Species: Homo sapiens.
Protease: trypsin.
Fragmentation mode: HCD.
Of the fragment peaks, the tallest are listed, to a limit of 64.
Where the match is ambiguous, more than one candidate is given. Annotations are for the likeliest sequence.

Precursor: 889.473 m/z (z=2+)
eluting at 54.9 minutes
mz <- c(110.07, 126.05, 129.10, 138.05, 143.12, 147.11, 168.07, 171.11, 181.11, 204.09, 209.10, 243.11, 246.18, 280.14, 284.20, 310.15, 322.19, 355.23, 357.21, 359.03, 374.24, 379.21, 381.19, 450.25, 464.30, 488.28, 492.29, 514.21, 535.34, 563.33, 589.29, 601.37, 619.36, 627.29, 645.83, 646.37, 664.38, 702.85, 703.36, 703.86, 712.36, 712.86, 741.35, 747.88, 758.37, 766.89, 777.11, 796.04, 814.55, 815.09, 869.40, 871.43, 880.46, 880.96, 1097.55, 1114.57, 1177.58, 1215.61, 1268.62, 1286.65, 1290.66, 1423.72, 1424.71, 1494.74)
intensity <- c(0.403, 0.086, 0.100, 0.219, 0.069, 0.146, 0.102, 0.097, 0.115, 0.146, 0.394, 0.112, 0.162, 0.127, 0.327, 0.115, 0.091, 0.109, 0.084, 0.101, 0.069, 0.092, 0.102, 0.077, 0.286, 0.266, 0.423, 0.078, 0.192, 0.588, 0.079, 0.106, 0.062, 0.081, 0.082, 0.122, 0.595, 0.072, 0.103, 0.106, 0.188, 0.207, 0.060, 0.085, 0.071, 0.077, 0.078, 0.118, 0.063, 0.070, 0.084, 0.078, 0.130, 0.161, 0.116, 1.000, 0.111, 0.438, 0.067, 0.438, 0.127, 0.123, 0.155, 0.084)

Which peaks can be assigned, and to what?
147.11 y1
246.18 y2
374.24 y3
488.28 y4
601.37 y5
1114.57 y9
1215.61 y10
1286.65 y11
1423.72 y12
712.36 y12 2+
1494.74 y13
747.88 y13 2+
171.11 b2
284.20 b3
355.23 b4
492.29 b5
563.33 b6
664.38 b7
1177.58 b11
589.29 b11 2+
1290.66 b12
645.83 b12 2+
702.85 b13 2+
766.89 b14 2+
129.10 y1-H2O
357.21 y3-NH3
1097.55 y9-NH3
703.36 y12-H2O 2+
646.37 b7-H2O
758.37 b14-NH3 2+
143.12 a2
464.30 a5
535.34 a6
880.46 prec-H2O 2+
880.96 prec-NH3 2+
181.11 int. AH-CO
209.10 int. AH
243.11 int. NQ
280.14 int. AHA
310.15 int. HAT
322.19 int. IAH
381.19 int. AHAT
514.21 int. PQC[Carbamidomethyl]Q
627.29 int. PQC[Carbamidomethyl]QI
110.07 imm(H)
703.86 y12-H2O 2+ isotope
712.86 y12 2+ isotope
1424.71 y12 isotope

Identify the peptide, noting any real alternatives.
GIIAHATPQC[Carbamidomethyl]QINQVK 99%